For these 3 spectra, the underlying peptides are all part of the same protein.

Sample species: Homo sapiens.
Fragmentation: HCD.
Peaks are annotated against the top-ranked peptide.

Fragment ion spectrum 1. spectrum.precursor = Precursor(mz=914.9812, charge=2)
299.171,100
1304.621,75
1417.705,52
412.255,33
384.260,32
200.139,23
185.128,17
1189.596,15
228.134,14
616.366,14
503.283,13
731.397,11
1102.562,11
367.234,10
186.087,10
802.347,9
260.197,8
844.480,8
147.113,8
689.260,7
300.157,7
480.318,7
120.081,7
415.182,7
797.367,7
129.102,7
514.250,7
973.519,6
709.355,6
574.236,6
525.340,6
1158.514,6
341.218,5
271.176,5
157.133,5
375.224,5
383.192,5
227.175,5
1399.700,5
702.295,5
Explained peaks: 147.113 [y1 +K], 260.197 [y2 +L], 375.224 [y3 +D], 503.283 [y4 +Q], 616.366 [y5 +I], 731.397 [y6 +D], 844.480 [y7 +L], 973.519 [y8 +E], 1102.562 [y9 +E], 1189.596 [y10 +S], 1304.621 [y11 +N[Deamidated]], 1417.705 [y12 +L], 709.355 [y12^2+], 185.128 [b2 +IA], 299.171 [b3 +N], 412.255 [b4 +I], 525.340 [b5 +L], 129.102 [y1-H2O], 1399.700 [y12-H2O], 157.133 [a2], 271.176 [a3], 384.260 [a4], 186.087 [int(AN)], 200.139 [int(NI-CO)], 227.175 [int(IL)], 228.134 [int(NI)], 341.218 [int(NIL)]
Proposed peptides:
- IANILN[Deamidated]SEELDIQDLK (near certain)

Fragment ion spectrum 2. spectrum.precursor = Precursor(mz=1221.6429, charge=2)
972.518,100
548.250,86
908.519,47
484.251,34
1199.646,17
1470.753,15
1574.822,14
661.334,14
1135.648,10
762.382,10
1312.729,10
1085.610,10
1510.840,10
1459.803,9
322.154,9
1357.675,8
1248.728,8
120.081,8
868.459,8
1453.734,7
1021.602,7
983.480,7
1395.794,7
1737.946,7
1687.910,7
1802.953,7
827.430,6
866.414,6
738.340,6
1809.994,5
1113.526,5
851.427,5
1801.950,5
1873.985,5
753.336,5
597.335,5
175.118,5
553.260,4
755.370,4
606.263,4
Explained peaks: 175.118 [y1 +R], 322.154 [y2 +M[Oxidation]], 548.250 [y4 +PE], 661.334 [y5 +I], 762.382 [y6 +T], 972.518 [y8 +PL], 1085.610 [y9 +I], 1199.646 [y10 +N], 1312.729 [y11 +L], 1459.803 [y12 +F], 1574.822 [y13 +D], 1687.910 [y14 +L], 1801.950 [y15 +N], 755.370 [b8], 868.459 [b9 +L], 983.480 [b10 +D], 1357.675 [b13 +FLN], 1470.753 [b14 +I], 484.251 [y4-CH4SO], 597.335 [y5-CH4SO], 908.519 [y8-CH4SO], 1021.602 [y9-CH4SO], 1135.648 [y10-CH4SO], 1248.728 [y11-CH4SO], 1395.794 [y12-CH4SO], 1737.946 [y15-CH4SO], 553.260 [b6-NH3], 738.340 [b8-NH3], 851.427 [b9-NH3], 1113.526 [b11-NH3], 1453.734 [b14-NH3], 120.081 [immonium F], 1802.953 [y15 13C]
Proposed peptides:
- VGINGEANLDFLNIPLTIPEM[Oxidation]R (near certain)

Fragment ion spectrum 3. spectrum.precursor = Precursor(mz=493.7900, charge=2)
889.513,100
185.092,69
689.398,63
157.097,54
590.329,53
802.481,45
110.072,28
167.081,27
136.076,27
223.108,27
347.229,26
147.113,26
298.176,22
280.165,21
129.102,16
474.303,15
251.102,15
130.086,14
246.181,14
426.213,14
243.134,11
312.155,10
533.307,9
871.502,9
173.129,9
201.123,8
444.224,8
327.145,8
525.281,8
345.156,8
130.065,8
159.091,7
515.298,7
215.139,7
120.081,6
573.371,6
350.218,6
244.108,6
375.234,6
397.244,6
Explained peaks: 147.113 [y1 +K], 246.181 [y2 +V], 347.229 [y3 +T], 533.307 [y4 +W], 590.329 [y5 +G], 689.398 [y6 +V], 802.481 [y7 +I], 889.513 [y8 +S], 185.092 [b2 +PS], 298.176 [b3 +I], 397.244 [b4 +V], 129.102 [y1-H2O], 130.086 [y1-NH3], 515.298 [y4-H2O], 871.502 [y8-H2O], 167.081 [b2-H2O], 280.165 [b3-H2O], 157.097 [a2], 173.129 [int(SI-CO)], 201.123 [int(SI)], 244.108 [int(GW)], 327.145 [int(GWT-H2O)], 345.156 [int(GWT)], 444.224 [int(VGWT)], 159.091 [immonium W]
Proposed peptides:
- PSIVGWTVK (very likely)

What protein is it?
Apolipoprotein B-100 (APOB, P04114).